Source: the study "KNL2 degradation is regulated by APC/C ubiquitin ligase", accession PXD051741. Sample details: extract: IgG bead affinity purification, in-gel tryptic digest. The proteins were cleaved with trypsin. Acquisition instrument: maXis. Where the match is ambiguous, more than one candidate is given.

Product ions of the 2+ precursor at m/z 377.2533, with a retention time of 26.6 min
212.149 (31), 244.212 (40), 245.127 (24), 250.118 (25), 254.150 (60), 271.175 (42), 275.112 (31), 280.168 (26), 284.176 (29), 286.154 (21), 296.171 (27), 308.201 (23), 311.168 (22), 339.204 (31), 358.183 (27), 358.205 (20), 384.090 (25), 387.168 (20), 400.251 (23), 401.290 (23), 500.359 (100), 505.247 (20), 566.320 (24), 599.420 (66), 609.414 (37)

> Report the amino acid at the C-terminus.
R (arginine).

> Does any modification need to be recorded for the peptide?
The answer is no.

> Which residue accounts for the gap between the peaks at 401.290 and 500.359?
Gap 99.069: valine (V), residue mass 99.068.

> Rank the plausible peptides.
GPVVIIR
Posterior probability: 0.90

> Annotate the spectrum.
y(4) 500.359
y(5) 599.420
b(3) 254.150
y(2)-NH3 271.175
y(3) 401.290

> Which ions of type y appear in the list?
y3, y4 and y5.

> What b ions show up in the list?
b3.